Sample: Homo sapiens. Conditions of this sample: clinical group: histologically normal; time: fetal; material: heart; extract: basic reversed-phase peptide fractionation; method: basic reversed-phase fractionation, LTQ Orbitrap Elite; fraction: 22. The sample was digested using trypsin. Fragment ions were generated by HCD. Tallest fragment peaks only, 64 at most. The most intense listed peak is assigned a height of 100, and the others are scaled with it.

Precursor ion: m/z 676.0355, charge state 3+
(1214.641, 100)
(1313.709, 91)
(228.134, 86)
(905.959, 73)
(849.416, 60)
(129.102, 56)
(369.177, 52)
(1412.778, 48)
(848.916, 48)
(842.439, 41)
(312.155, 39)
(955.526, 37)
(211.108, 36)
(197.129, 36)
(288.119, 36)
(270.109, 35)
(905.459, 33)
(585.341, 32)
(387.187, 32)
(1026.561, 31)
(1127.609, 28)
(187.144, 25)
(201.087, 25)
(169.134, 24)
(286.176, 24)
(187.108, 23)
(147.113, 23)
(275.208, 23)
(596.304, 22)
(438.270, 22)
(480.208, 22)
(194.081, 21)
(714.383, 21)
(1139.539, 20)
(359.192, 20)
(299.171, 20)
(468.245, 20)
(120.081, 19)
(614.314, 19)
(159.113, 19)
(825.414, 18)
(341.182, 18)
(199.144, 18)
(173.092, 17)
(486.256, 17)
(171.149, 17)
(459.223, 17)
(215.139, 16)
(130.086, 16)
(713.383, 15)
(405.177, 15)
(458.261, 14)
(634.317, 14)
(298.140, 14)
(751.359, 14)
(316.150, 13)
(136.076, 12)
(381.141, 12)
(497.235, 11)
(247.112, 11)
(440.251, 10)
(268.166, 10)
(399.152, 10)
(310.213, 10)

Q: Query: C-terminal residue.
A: Lysine, symbol K.

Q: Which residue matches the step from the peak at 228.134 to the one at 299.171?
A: The difference is 71.037, which corresponds to alanine (A), residue mass 71.037.

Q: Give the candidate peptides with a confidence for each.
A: VQAESVVVSTAIQEFYKK (0.99)

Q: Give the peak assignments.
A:
y10: 1214.641
y11: 1313.709
b2: 228.134
y1-H2O: 129.102
y12: 1412.778
y6: 842.439
y7: 955.526
b2-NH3: 211.108
int AES: 288.119
int AES-H2O: 270.109
y4: 585.341
int AESV: 387.187
y8: 1026.561
y9: 1127.609
int AE: 201.087
int SVV: 286.176
int SV: 187.108
y1: 147.113
y2: 275.208
b6-H2O: 596.304
y3: 438.270
y5: 714.383
int VSTA: 359.192
b3: 299.171
imm F: 120.081
b6: 614.314
int SV-CO: 159.113
y6-NH3: 825.414
int VV: 199.144
int TA: 173.092
int VV-CO: 171.149
y1-NH3: 130.086
b7: 713.383
int QEF: 405.177
int ESV-H2O: 298.140
int ESV: 316.150
imm Y: 136.076
b5-H2O: 497.235
int SVV-H2O: 268.166

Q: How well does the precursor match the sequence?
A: Referenced to the computed m/z of 676.0334, the error is +3.2 ppm.

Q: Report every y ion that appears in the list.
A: y1, y2, y3, y4, y5, y6, y7, y8, y9, y10, y11 and y12.

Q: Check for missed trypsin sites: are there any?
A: Uncut after K17; total 1.

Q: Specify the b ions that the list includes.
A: b2, b3, b6 and b7.